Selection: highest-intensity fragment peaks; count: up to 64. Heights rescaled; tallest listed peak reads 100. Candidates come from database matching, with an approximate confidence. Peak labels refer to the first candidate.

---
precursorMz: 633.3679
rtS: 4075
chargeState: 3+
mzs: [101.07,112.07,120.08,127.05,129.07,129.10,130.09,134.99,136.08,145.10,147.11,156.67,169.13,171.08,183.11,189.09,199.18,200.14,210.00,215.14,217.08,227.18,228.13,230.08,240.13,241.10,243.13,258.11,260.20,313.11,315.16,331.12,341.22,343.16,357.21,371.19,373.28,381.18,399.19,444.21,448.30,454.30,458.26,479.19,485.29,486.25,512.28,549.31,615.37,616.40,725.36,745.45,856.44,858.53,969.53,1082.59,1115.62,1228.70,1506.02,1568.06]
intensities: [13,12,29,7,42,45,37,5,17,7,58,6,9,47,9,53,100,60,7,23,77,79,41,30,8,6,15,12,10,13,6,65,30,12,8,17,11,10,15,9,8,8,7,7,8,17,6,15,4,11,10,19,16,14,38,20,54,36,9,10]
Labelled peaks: [(147.11, "y1 +K"), (260.20, "y2 +I"), (373.28, "y3 +I"), (616.40, "y5 +KD"), (745.45, "y6 +E"), (858.53, "y7 +I"), (1115.62, "y9 +EQ"), (1228.70, "y10 +I"), (217.08, "b2 +TD"), (331.12, "b3 +N"), (444.21, "b4 +I"), (129.10, "y1-H2O"), (130.09, "y1-NH3"), (485.29, "y8-NH3^2+"), (549.31, "y9-H2O^2+"), (313.11, "b3-H2O"), (189.09, "a2"), (341.22, "NIL internal"), (343.16, "DNI internal"), (357.21, "KDI internal"), (371.19, "IEQ internal"), (454.30, "NILI internal"), (486.25, "IEKD internal"), (101.07, "immonium Q")]
Best candidate: TDNILIIEQIEKDIIK (confident)
Mods: none; Elemental formula: C85H148N20O28; Error: +2.5 ppm; Share of listed intensity explained: 46%; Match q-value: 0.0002; Precursor neutral mass: 1897.082 Da; Order not shown by the fragments: T1-D2, E8-Q9, K12-D13

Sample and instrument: The sample: organism: Treponema pedis; material: cell pellet. The proteins underwent trypsin digestion. Source instrument: Q Exactive.